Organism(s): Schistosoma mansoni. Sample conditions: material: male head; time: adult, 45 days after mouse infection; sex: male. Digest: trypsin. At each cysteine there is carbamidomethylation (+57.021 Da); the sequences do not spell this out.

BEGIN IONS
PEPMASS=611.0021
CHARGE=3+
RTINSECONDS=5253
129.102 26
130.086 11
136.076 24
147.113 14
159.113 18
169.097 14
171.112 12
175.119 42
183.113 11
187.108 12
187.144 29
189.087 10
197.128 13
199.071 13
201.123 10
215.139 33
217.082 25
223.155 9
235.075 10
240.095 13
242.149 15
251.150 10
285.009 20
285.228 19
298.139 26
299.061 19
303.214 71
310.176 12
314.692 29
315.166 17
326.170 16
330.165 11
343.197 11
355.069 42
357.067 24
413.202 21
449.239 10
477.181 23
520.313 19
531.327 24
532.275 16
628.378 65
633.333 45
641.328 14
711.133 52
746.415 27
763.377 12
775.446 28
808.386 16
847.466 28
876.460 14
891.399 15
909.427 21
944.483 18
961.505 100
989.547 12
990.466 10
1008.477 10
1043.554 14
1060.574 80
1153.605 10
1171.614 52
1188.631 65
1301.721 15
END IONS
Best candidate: VSELTIQVNTLTNDKR [very high, 99%]
Modifications: none
Elemental formula: C77H135N23O28
Matched intensity: 53%
Bonds covered: 10 of 15
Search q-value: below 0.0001
Identified fragments: 961.505 -> y8, 1060.574 -> y9, 303.214 -> y2, 1188.631 -> y10, 1171.614 -> y10-NH3, 633.333 -> y5, 175.119 -> y1, 215.139 -> LT internal, 187.144 -> LT-CO internal, 847.466 -> y7, 746.415 -> y6, 298.139 -> b3-H2O, 217.082 -> SE internal, 944.483 -> y8-NH3, 159.113 -> a2, 315.166 -> VNT internal, 1301.721 -> y11, 242.149 -> IQ internal, 169.097 -> b2-H2O, 1043.554 -> y9-NH3, 197.128 -> LT-H2O internal, 199.071 -> SE-H2O internal, 187.108 -> b2, 343.197 -> TIQ internal, 330.165 -> SEL internal, 189.087 -> SE-CO internal